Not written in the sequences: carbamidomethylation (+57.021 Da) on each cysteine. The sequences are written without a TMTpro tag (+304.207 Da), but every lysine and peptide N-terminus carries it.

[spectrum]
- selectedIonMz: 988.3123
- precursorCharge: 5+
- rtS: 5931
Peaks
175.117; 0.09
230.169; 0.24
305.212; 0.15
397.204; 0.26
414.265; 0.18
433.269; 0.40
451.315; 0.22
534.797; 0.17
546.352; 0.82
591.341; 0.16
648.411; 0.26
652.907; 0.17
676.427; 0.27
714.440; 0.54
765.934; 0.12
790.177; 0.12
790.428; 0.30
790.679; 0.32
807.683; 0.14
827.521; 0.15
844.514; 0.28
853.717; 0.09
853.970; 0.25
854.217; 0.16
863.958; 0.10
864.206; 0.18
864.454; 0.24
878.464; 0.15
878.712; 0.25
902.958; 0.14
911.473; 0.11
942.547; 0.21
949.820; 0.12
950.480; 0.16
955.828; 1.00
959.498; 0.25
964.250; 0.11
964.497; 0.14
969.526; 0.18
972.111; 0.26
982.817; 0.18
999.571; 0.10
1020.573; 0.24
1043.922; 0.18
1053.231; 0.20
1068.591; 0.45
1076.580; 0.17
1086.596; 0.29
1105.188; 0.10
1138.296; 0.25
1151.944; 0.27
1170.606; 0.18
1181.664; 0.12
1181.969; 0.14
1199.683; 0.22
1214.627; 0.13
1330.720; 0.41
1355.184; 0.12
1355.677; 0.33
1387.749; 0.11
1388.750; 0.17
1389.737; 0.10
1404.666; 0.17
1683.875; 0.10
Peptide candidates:
* QLPALDGSLMGPES[Phospho]PPAQEEEAPVS[Phospho]PHKKPAPQK | 90%
Mods: phosphorylation on S14 and phosphorylation on S25 | Elemental formula: C188[13C]28H352N46[15N]8O69P2S | Calculated mass: 4936.5593 Da | Precursor error: -6.9 ppm | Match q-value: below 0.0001 | Protein's organism: Homo sapiens | Neutral mass: 4936.525 Da
Peak assignments: tag ion 305.212, PALD internal 397.204, b1 433.269, y1 451.315, b2 546.352, y9(3+) 648.411, y3 676.427, b4 714.440, b5 827.521, y5 844.514, b6 942.547, y9(2+) 972.111, b7 999.571, y20(3+) 1053.231, b8-H2O 1068.591, b8 1086.596, b9-H2O 1181.664, b9 1199.683, b10 1330.720, b11 1387.749, b11 iso1 1388.750

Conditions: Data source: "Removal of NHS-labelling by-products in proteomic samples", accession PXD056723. Species listed for the study: Homo sapiens and Bos taurus. Experimental condition: strain: Expi293; material: cell line tryptic peptides; treatment: pooled quench conditions; extract: phosphopeptide enriched (Zr IMAC); pooled channels: Tris, hydroxylamine, methylamine quench. The protease used was trypsin. The mass spectrometer used was Orbitrap Ascend, with HCD as the fragmentation method.